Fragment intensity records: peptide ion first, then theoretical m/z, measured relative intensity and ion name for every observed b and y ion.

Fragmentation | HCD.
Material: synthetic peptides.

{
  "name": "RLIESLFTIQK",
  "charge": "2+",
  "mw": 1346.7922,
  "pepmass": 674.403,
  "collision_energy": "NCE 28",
  "peaks": [[147.113, 40, "y1"], [275.171, 57, "y2"], [356.721, 3, "b6^2+"], [383.277, 3, "b3"], [388.255, 21, "y3"], [430.255, 9, "b7^2+"], [480.779, 25, "b8^2+"], [489.303, 20, "y4"], [512.319, 10, "b4"], [537.321, 2, "b9^2+"], [599.351, 6, "b5"], [601.351, 1, "b10^2+"], [636.372, 7, "y5"], [712.435, 33, "b6"], [749.456, 2, "y6"], [836.488, 6, "y7"], [859.504, 44, "b7"], [960.551, 74, "b8"], [965.530, 2, "y8"], [1073.635, 100, "b9"], [1078.614, 2, "y9"], [1191.698, 4, "y10"], [1201.694, 51, "b10"]]
}

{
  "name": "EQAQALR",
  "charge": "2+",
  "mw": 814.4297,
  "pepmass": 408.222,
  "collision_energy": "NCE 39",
  "peaks": [[175.119, 100, "y1"], [258.108, 3, "b2"], [288.203, 20, "y2"], [359.240, 45, "y3"], [487.299, 30, "y4"], [558.336, 69, "y5"]]
}

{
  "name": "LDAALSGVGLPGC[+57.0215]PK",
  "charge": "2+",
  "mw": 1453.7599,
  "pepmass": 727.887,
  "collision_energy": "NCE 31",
  "peaks": [[147.113, 2, "y1"], [229.118, 20, "b2"], [244.166, 14, "y2"], [300.155, 36, "b3"], [371.193, 31, "b4"], [404.196, 6, "y3"], [461.218, 3, "y4"], [484.277, 4, "b5"], [558.270, 100, "y5"], [571.309, 1, "b6"], [628.330, 3, "b7"], [671.354, 8, "y6"], [728.376, 43, "y7"], [784.420, 3, "b9"], [827.444, 9, "y8"], [884.466, 27, "y9"], [971.498, 47, "y10"], [1084.582, 15, "y11"], [1155.619, 4, "y12"], [1226.656, 2, "y13"]]
}

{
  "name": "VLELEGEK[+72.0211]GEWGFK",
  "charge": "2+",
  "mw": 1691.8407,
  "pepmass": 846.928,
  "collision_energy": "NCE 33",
  "peaks": [[147.113, 30, "y1"], [213.160, 91, "b2"], [294.181, 16, "y2"], [342.202, 69, "b3"], [351.203, 38, "y3"], [455.286, 5, "b4"], [537.282, 52, "y4"], [555.267, 3, "y9^2+"], [666.325, 5, "y5"], [723.346, 61, "y6"], [923.462, 41, "y7"], [1027.531, 3, "b9"], [1052.505, 10, "y8"], [1109.526, 100, "y9"], [1238.569, 65, "y10"], [1351.653, 35, "y11"], [1480.695, 27, "y12"], [1546.742, 5, "b13"]]
}

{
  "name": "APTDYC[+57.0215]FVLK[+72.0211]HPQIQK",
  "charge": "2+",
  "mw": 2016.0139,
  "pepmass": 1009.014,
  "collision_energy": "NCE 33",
  "peaks": [[147.113, 13, "y1"], [169.097, 21, "b2"], [270.145, 8, "b3"], [275.171, 9, "y2"], [385.172, 33, "b4"], [388.255, 21, "y3"], [516.314, 9, "y4"], [548.235, 8, "b5"], [613.367, 100, "y5"], [750.426, 22, "y6"], [950.542, 18, "y7"], [1063.626, 30, "y8"], [1162.694, 15, "y9"], [1309.763, 9, "y10"]]
}

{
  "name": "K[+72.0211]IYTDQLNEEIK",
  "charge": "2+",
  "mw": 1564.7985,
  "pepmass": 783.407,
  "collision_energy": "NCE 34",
  "peaks": [[147.113, 32, "y1"], [260.197, 16, "y2"], [314.207, 43, "b2"], [389.239, 6, "y3"], [477.271, 8, "b3"], [518.282, 12, "y4"], [589.290, 3, "b9^2+"], [632.325, 24, "y5"], [745.409, 16, "y6"], [873.468, 15, "y7"], [988.495, 26, "y8"], [1089.542, 43, "y9"], [1252.606, 100, "y10"], [1365.690, 12, "y11"]]
}

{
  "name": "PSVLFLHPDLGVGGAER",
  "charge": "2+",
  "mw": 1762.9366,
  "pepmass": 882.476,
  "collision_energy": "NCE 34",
  "peaks": [[175.119, 22, "y1"], [185.092, 9, "b2"], [284.160, 19, "b3"], [397.245, 14, "b4"], [489.242, 4, "y5"], [544.313, 12, "b5"], [554.281, 6, "y11^2+"], [645.331, 4, "y7"], [657.397, 7, "b6"], [684.357, 2, "y13^2+"], [740.899, 3, "y14^2+"], [758.416, 31, "y8"], [794.456, 13, "b7"], [970.495, 100, "y10"], [1006.536, 3, "b9"], [1107.554, 45, "y11"], [1220.638, 24, "y12"], [1367.707, 18, "y13"], [1480.791, 4, "y14"]]
}

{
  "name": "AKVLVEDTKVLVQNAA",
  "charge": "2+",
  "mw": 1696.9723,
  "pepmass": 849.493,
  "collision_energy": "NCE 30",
  "peaks": [[161.092, 11, "y2"], [200.139, 100, "b2"], [275.135, 23, "y3"], [299.208, 77, "b3"], [403.194, 34, "y4"], [412.292, 61, "b4"], [502.262, 11, "y5"], [511.360, 49, "b5"], [542.324, 6, "b10^2+"], [598.866, 8, "b11^2+"], [615.346, 6, "y6"], [640.403, 22, "b6"], [648.400, 11, "b12^2+"], [712.430, 21, "b13^2+"], [714.414, 5, "y7"], [755.430, 22, "b7"], [769.451, 17, "b14^2+"], [804.970, 29, "b15^2+"], [813.975, 3, "y15^2+"], [842.509, 9, "y8"], [856.477, 14, "b8"], [943.557, 23, "y9"], [984.572, 17, "b9"], [1058.584, 15, "y10"], [1083.641, 31, "b10"], [1187.627, 41, "y11"], [1196.725, 37, "b11"], [1286.695, 32, "y12"], [1295.793, 46, "b12"], [1399.779, 28, "y13"], [1423.852, 14, "b13"], [1498.848, 12, "y14"]]
}